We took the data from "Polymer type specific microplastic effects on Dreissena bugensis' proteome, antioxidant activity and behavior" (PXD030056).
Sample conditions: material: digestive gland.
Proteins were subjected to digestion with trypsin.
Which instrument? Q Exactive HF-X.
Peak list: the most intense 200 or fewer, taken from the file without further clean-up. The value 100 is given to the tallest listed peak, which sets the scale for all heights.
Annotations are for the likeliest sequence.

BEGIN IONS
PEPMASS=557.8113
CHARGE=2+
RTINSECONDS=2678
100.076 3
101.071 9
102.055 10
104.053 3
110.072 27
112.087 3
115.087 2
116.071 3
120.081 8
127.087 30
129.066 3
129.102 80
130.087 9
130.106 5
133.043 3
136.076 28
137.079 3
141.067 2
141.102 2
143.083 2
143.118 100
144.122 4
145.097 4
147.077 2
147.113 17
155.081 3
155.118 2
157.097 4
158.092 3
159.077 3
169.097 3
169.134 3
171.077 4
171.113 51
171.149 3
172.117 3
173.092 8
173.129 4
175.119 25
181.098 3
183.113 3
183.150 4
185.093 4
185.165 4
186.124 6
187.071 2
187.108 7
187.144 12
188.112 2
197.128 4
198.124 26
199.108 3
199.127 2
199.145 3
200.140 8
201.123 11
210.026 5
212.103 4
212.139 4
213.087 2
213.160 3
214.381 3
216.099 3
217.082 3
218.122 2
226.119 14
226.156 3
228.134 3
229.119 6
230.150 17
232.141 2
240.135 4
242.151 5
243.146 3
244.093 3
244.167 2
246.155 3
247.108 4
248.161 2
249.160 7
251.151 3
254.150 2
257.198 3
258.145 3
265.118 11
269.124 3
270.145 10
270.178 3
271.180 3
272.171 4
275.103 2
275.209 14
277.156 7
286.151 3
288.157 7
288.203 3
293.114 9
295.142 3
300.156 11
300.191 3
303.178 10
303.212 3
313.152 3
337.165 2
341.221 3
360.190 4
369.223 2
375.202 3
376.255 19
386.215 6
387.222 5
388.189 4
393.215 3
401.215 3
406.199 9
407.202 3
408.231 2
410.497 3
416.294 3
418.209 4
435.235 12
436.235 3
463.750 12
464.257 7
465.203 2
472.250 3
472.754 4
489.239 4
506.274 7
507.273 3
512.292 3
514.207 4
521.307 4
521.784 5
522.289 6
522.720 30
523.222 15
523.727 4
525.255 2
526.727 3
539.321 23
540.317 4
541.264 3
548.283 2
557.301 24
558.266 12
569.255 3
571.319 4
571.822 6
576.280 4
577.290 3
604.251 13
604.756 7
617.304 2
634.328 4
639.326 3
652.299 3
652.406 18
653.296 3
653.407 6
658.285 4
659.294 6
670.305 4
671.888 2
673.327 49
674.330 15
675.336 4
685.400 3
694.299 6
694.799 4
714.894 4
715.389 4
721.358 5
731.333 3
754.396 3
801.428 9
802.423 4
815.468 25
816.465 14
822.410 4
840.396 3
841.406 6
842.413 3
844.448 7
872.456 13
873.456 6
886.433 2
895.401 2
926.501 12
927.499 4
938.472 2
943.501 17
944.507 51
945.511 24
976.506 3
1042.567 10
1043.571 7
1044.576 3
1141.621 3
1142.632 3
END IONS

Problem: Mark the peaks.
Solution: 147.11 is y1; 275.21 is y2; 376.26 is y3; 539.32 is y4; 652.41 is y5; 815.47 is y6; 944.51 is y7; 472.75 is y7^2; 522.29 is y8^2; 171.11 is b2; 300.16 is b3; 129.10 is y1-H2O; 130.09 is y1-NH3; 257.20 is y2-H2O; 521.31 is y4-H2O; 926.50 is y7-H2O; 463.75 is y7-H2O^2; 721.36 is b6-H2O; 822.41 is b7-H2O; 143.12 is a2; 375.20 is internal YTK-H2O; 388.19 is internal EYL-H2O; 393.22 is internal YTK; 406.20 is internal EYL; 541.26 is internal YLYT; 102.06 is imm. E; 136.08 is imm. Y; 130.11 is y1-H2O iso1; 137.08 is imm. Y iso1; 144.12 is a2 iso1; 172.12 is b2 iso1; 407.20 is internal EYL iso1; 653.41 is y5 iso1; 816.47 is y6 iso1; 927.50 is y7-H2O iso1; 945.51 is y7 iso1

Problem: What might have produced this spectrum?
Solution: AVEYLYTKK, probability 99%

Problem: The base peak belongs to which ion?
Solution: Ion a2 is the peak at m/z 143.118: the first 2 residues (AV), charge 1+, minus CO.